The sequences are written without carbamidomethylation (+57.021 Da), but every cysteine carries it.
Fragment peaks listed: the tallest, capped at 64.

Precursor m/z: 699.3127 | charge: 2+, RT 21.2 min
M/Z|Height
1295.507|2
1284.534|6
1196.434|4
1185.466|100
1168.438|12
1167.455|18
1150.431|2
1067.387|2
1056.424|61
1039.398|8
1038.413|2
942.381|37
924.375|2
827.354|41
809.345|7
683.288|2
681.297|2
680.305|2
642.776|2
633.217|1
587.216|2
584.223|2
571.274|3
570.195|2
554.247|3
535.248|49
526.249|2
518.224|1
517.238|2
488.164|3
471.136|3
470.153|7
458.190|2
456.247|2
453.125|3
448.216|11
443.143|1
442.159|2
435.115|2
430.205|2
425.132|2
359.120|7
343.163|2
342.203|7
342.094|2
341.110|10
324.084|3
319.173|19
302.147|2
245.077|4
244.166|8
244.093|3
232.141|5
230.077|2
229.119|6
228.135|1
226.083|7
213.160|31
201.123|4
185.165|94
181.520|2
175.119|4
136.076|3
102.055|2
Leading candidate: LVENDEYSESGR
ID confidence: very strong
Chemical formula: C57H88N16O25 | Calculated monoisotopic mass: 1396.6107 Da | Precursor mass error: +0.1 ppm | Cleavages seen: 10 of 11 | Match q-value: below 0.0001 | Protein: Beta-glucosidase-like sfr2 (KIW84_040807, A0A9D4X830) | Protein positions: 410-421 | Observed mass: 1396.611 Da | Order not fixed by the main ion series: E6-Y7
Ions assigned:
m/z 102.06: imm E
m/z 136.08: imm Y
m/z 175.12: y1
m/z 185.17: a2
m/z 201.12: int(VE-CO)
m/z 213.16: b2
m/z 226.08: int(EN-H2O)
m/z 229.12: int(VE)
m/z 230.08: int(ND)
m/z 232.14: y2
m/z 244.09: int(EN)
m/z 245.08: int(DE)
m/z 302.15: y3-NH3
m/z 319.17: y3
m/z 341.11: int(END-H2O)
m/z 342.20: b3
m/z 343.16: int(VEN)
m/z 359.12: int(END)
m/z 430.21: y4-H2O
m/z 448.22: y4
m/z 456.25: b4
m/z 458.19: int(VEND)
m/z 488.16: int(ENDE)
m/z 517.24: y5-H2O
m/z 518.22: y5-NH3
m/z 535.25: y5
m/z 554.25: b5-NH3
m/z 571.27: b5
m/z 642.78: y11++
m/z 680.31: y6-H2O
m/z 683.29: b6-NH3
m/z 809.35: y7-H2O
m/z 827.35: y7
m/z 924.38: y8-H2O
m/z 942.38: y8
m/z 1038.41: y9-H2O
m/z 1039.40: y9-NH3
m/z 1056.42: y9
m/z 1167.46: y10-H2O
m/z 1168.44: y10-NH3
m/z 1185.47: y10
m/z 1284.53: y11

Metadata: The analysed material came from Lathyrus oleraceus. The study asks how lipids move from the chloroplast envelope to the thylakoid membrane, testing for direct membrane contacts. Pea chloroplast membranes were split into inner envelope and thylakoid fractions and then separated on continuous sucrose gradients. Serial gradient fractions were profiled by proteomics to find proteins enriched in an intermediate-density membrane population. Experimental condition: material: chloroplast membrane fraction; extract: sucrose gradient membrane fraction, in-gel tryptic digest. Protease used: trypsin. What were the spectra measured on? Orbitrap Eclipse.